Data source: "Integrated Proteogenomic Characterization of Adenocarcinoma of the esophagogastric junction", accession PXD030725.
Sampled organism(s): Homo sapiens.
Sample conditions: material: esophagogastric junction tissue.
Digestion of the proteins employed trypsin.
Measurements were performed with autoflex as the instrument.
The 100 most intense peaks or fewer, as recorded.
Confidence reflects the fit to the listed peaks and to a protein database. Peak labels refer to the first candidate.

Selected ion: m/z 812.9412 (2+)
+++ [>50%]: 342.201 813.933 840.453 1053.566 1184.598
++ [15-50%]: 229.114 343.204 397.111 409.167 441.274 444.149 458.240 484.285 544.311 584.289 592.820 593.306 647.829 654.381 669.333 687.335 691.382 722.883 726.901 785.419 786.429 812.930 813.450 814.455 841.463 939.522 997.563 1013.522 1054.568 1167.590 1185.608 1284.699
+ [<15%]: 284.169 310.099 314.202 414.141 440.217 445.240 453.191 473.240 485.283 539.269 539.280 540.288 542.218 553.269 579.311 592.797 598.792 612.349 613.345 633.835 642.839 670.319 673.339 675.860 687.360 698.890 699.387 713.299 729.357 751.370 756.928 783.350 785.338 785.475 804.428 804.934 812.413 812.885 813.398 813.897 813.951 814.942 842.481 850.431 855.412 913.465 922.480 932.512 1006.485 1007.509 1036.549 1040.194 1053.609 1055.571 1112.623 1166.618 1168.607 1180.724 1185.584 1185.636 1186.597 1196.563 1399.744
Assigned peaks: 284.169 -> y2, 484.285 -> y4, 612.349 -> y5, 840.453 -> y7, 939.522 -> y8, 1053.566 -> y9, 1184.598 -> y10, 592.820 -> y10++, 698.890 -> y12++, 229.114 -> b2, 342.201 -> b3, 441.274 -> b4, 785.419 -> b7, 1013.522 -> b9, 922.480 -> y8-NH3, 1036.549 -> y9-NH3, 1166.618 -> y10-H2O, 1167.590 -> y10-NH3, 584.289 -> y10-NH3++, 633.835 -> y11-NH3++, 669.333 -> b6-NH3, 314.202 -> a3, 804.428 -> precursor-NH3++, 458.240 -> int(IVMN), 343.204 -> b3 13C, 699.387 -> y12++ 13C, 804.934 -> precursor-NH3++ 13C, 841.463 -> y7 13C, 1054.568 -> y9 13C, 1055.571 -> y9 13C2, 1185.608 -> y10 13C
Best match: DIIVMNVDLQSIHK, almost certain, 99%
Modified residues: none; Calculated monoisotopic mass: 1623.8654 Da; Precursor mass error: +1.5 ppm; Bonds covered: 9 of 13; Taxon: Homo sapiens; Precursor neutral mass: 1623.868 Da; Order not fixed by the main ion series: D1-I2, D8-L9, S11-I12, H13-K14